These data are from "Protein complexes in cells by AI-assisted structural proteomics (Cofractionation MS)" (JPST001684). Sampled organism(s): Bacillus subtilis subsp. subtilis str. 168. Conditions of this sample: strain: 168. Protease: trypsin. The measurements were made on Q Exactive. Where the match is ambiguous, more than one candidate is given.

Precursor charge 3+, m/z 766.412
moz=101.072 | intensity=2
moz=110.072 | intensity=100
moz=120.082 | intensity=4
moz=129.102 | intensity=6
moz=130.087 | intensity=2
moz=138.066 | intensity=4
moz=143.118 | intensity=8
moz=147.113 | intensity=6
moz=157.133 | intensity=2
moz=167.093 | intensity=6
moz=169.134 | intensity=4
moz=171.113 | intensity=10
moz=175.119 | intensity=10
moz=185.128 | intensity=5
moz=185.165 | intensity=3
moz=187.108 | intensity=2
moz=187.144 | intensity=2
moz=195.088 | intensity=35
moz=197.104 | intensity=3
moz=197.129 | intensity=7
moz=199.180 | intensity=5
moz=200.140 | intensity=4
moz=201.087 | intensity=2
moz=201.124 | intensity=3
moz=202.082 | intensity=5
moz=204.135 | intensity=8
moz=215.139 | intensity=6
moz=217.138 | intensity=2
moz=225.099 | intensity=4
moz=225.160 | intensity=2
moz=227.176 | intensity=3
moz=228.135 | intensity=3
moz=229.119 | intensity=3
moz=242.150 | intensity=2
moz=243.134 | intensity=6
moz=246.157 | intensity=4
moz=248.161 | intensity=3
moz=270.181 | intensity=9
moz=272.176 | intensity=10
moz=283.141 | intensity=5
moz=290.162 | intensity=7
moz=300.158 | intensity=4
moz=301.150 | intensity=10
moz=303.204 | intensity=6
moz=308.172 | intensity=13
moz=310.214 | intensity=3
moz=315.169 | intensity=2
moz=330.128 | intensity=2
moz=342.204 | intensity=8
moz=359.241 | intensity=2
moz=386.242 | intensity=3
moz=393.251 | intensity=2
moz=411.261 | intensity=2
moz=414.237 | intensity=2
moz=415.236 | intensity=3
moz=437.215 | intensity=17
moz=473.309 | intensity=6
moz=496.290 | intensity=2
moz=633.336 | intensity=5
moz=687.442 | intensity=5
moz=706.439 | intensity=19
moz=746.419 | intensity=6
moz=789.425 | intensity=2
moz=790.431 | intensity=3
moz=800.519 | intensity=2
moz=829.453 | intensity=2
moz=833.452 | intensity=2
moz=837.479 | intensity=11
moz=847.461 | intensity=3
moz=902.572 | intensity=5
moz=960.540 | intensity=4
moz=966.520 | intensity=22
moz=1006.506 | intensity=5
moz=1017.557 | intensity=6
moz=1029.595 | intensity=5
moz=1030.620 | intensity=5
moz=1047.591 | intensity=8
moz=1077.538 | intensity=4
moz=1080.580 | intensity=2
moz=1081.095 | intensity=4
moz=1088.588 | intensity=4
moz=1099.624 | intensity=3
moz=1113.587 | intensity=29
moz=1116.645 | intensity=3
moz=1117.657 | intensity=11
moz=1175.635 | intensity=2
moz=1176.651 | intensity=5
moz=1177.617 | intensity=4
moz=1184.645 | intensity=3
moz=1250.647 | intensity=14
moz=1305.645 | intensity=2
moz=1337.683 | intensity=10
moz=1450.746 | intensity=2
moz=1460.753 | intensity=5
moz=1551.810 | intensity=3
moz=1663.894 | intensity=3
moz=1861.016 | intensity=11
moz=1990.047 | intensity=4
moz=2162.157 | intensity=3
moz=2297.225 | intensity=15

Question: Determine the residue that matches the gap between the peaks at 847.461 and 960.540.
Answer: Observed 113.079, residue mass 113.084, matched to leucine or isoleucine (L/I).

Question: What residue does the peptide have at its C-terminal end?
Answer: That is arginine (R).

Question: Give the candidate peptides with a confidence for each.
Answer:
- HGIEPVITLSHFEMPLHLAR (confident, 99%)

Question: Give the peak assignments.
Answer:
110.072,immonium H
120.082,immonium F
143.118,GI-CO internal
157.133,LA-CO internal
167.093,a2
169.134,PV-CO internal
171.113,GI internal
175.119,y1
185.128,LA internal
187.144,IT-CO internal
195.088,b2
197.104,SH-CO internal
197.129,PV internal
201.124,LS internal
215.139,IT internal
225.099,SH internal
243.134,IE internal
246.157,y2
290.162,b3-H2O
300.158,GIE internal
308.172,b3
310.214,PVI internal
359.241,y3
411.261,PVIT internal
415.236,b8-H2O^2
437.215,b4
633.336,b6
706.439,y6
746.419,b7
829.453,b8-H2O
837.479,y7
847.461,b8
960.540,b9
966.520,y8
1047.591,b10
1080.580,y19^2
1113.587,y9
1184.645,b11
1250.647,y10
1337.683,y11
1450.746,y12
1460.753,b13
1551.810,y13
1861.016,y16
1990.047,y17
2297.225,prec

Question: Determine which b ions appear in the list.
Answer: b2, b3, b4, b6, b7, b8, b9, b10, b11 and b13.